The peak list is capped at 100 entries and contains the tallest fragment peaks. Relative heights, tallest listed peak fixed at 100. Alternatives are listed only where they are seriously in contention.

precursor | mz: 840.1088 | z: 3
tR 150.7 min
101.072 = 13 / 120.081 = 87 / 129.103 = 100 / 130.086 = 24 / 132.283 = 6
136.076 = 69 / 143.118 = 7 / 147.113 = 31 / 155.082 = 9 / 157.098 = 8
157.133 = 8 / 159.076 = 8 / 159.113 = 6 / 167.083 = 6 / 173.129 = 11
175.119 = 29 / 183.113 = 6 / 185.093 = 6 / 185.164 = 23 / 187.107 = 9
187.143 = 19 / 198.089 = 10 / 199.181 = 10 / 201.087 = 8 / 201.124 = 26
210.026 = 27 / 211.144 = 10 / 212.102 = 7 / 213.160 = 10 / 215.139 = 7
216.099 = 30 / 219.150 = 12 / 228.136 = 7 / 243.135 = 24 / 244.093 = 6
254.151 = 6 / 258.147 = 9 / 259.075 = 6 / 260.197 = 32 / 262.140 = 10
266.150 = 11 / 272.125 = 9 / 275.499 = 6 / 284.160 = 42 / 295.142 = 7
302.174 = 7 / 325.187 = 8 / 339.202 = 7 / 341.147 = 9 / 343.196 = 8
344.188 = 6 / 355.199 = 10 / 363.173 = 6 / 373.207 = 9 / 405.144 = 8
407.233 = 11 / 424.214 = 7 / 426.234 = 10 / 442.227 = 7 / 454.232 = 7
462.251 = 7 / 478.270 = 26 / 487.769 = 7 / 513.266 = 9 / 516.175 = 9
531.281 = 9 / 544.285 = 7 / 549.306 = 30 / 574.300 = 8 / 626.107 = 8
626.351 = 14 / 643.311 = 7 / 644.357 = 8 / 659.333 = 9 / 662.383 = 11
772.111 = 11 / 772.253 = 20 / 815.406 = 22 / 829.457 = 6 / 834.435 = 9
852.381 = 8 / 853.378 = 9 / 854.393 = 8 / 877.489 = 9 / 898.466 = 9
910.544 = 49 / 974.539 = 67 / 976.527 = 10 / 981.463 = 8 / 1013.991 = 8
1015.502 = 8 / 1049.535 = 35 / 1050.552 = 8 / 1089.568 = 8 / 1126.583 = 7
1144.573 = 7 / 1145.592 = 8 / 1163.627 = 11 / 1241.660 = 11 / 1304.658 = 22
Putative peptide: ISTIASAIAEASVNTDPSQLAAM[+15.9949]IK 0.98
Precursor mass error: +2.0 ppm | Matched intensity: 38% | Taxon: Homo sapiens | Measured neutral mass: 2517.305 Da | Order taken from the database: I1-S2, I4-A7, I8-V13, N14-T15, S18-Q19
Explained peaks:
y1-H2O: 129.103
y9: 974.539
b3-H2O: 284.160
y2: 260.197
y1: 147.113
y5: 549.306
b2: 201.124
y4: 478.270
y1-NH3: 130.086
y12: 1304.658
b7-H2O: 626.351
immonium Q: 101.072
a2: 173.129
y6: 662.383
y3: 407.233
int(PSQL): 426.234
y8: 877.489
int(STIA): 373.207
precursor-NH3+++: 834.435
int(ASV): 258.147
int(AEA): 272.125
y10: 1089.568
int(IASA): 343.196
b7: 644.357
b3: 302.174
y9++: 487.769
b2-H2O: 183.113

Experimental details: Sample organism: Homo sapiens. Recorded for this sample: material: purified centrosomes; extract: centrosome fraction; method: nanoLC-MS/MS, Q Exactive. Digested with trypsin. Fragmentation used: HCD.